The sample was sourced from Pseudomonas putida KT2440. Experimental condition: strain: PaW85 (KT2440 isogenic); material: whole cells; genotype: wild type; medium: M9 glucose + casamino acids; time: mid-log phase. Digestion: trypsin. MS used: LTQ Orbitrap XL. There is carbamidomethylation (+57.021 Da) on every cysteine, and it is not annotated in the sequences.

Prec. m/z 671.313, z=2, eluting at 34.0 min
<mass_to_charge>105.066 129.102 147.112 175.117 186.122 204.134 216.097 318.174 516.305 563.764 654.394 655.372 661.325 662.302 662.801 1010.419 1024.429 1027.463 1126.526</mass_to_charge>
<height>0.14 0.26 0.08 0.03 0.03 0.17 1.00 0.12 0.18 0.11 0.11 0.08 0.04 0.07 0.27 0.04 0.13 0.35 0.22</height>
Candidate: SQVTCRYENGK
Probability: 99%
Next best: none found
Modified residues: only the fixed ones
Formula: C54H88N18O20S
Theoretical neutral mass: 1340.6143 Da
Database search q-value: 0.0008
Protein: S-adenosylmethionine synthase (metK, Q88D60)
Protein positions: 168-178
Taxon: Pseudomonas putida
Peak assignments:
mz,ion
129.102,y1-18
147.112,y1
186.122,y2-18
204.134,y2
216.097,b2
318.174,y3
563.764,y9^2+
662.302,parent-18^2+
662.801,parent-17^2+
1010.419,y8-17
1027.463,y8
1126.526,y9